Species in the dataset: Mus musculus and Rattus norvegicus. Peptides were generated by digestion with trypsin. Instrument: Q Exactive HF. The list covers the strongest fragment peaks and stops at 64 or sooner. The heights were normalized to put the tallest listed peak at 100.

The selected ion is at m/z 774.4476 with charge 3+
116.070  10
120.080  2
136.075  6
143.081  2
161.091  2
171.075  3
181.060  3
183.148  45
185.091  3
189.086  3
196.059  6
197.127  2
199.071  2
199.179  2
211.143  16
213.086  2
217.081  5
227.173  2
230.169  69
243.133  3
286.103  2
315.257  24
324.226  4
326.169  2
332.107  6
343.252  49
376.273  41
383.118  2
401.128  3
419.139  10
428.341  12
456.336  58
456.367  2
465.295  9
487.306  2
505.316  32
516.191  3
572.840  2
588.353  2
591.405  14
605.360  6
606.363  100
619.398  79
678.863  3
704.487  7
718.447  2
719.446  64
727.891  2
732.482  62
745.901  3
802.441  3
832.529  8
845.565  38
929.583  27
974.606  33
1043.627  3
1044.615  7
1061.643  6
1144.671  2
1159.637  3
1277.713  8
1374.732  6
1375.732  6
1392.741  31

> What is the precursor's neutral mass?
First m/z − 1.00728, then × 3: 2320.321 Da.

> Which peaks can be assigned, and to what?
376.27 = y1; 505.32 = y2; 606.36 = y3; 719.45 = y4; 832.53 = y5; 929.58 = y6; 465.30 = y6++; 1044.62 = y7; 1159.64 = y8; 343.25 = b1; 456.34 = b2; 619.40 = b3; 732.48 = b4; 845.57 = b5; 974.61 = b6; 1061.64 = b7; 1277.71 = b9; 1392.74 = b10; 487.31 = y2-H2O; 588.35 = y3-H2O; 1043.63 = b7-H2O; 1144.67 = b8-H2O; 1374.73 = b10-H2O; 315.26 = a1; 428.34 = a2; 591.41 = a3; 704.49 = a4; 161.09 = int ST-CO; 171.08 = int ST-H2O; 183.15 = int PI-CO; 185.09 = int DP-CO; 189.09 = int ST; 199.07 = int ES-H2O; 199.18 = int LL-CO; 211.14 = int PI; 213.09 = int DP; 217.08 = int ES; 227.17 = int LL; 243.13 = int LE; 324.23 = int PII; 326.17 = int DPI; 332.11 = int TDD; 419.14 = int STDD; 136.08 = immonium Y; 230.17 = tag ion; 1375.73 = b10-H2O iso1

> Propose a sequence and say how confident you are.
(+229.16)-LLYLLESTDDPIITEK(+229.16) - highly likely